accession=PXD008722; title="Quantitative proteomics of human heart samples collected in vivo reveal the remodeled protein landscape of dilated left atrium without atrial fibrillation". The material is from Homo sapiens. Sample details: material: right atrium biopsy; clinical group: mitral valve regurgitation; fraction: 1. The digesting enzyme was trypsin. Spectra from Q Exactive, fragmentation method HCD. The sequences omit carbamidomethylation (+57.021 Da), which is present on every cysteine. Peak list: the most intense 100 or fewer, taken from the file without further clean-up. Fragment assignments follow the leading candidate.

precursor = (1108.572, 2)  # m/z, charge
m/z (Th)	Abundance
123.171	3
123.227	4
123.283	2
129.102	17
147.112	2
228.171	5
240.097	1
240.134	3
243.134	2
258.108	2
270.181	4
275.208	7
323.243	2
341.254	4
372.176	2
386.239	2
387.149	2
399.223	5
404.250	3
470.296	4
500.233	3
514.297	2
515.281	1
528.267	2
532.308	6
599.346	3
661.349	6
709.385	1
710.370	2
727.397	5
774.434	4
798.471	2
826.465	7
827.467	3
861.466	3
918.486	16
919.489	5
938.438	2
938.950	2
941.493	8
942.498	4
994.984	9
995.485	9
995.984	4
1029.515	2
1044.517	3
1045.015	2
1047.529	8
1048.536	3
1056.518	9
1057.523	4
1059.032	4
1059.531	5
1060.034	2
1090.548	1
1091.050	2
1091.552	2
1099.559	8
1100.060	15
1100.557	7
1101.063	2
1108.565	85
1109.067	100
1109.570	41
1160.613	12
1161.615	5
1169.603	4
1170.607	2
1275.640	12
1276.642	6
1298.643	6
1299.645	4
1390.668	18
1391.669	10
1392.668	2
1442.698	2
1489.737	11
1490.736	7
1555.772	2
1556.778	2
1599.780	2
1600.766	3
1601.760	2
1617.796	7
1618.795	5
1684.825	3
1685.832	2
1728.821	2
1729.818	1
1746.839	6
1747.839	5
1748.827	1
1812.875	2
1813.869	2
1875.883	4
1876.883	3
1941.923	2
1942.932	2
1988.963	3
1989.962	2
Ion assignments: 129.102 is y1-H2O; 147.112 is y1; 228.171 is b2; 243.134 is internal LE; 258.108 is internal Q(deam)Q; 275.208 is y2; 323.243 is b3-H2O; 341.254 is b3; 372.176 is internal LEQ(deam); 386.239 is y3-H2O; 387.149 is internal EQ(deam)Q; 404.250 is y3; 470.296 is b4; 500.233 is internal LEQ(deam)Q; 514.297 is y4-H2O; 515.281 is y4-NH3; 532.308 is y4; 661.349 is y5; 709.385 is b6-H2O; 710.370 is b6-NH3; 727.397 is b6; 774.434 is y6; 798.471 is a7; 826.465 is b7; 827.467 is b7 13C; 861.466 is y7; 918.486 is y8; 919.489 is y8 13C; 938.438 is y16^2+; 941.493 is b8; 942.498 is b8 13C; 994.984 is y17^2+; 995.485 is y17^2+ 13C; 995.984 is y17^2+ 13C2; 1029.515 is y9-H2O; 1047.529 is y9; 1048.536 is y9 13C; 1056.518 is b9; 1057.523 is b9 13C; 1059.032 is y18^2+; 1059.531 is y18^2+ 13C; 1060.034 is y18^2+ 13C2; 1099.559 is prec-H2O^2+; 1100.060 is prec-NH3^2+; 1100.557 is prec-NH3^2+ 13C; 1101.063 is prec-NH3^2+ 13C2; 1108.565 is prec^2+; 1109.067 is prec^2+ 13C; 1109.570 is prec^2+ 13C2; 1160.613 is y10; 1161.615 is y10 13C; 1169.603 is b10; 1170.607 is b10 13C; 1275.640 is y11; 1276.642 is y11 13C; 1298.643 is b11; 1299.645 is b11 13C; 1390.668 is y12; 1391.669 is y12 13C; 1392.668 is y12 13C2; 1442.698 is b13; 1489.737 is y13; 1490.736 is y13 13C; 1555.772 is b14; 1556.778 is b14 13C; 1599.780 is y14-H2O; 1600.766 is y14-NH3; 1601.760 is y14-NH3 13C; 1617.796 is y14; 1618.795 is y14 13C; 1684.825 is b15; 1685.832 is b15 13C; 1728.821 is y15-H2O; 1729.818 is y15-H2O 13C; 1746.839 is y15; 1747.839 is y15 13C; 1812.875 is b16; 1813.869 is b16 13C; 1875.883 is y16; 1876.883 is y16 13C; 1941.923 is b17; 1942.932 is b17 13C; 1988.963 is y17; 1989.962 is y17 13C
Putative peptide: VKLEQ(deam)QVDDLEGSLEQEKK, high
PTMs: deamidation on Q5
Molecular formula: C94H158N24O37
Theoretical neutral mass: 2215.1220 Da
Bond coverage: 18 of 18
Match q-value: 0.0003
Stretches of unproven order: none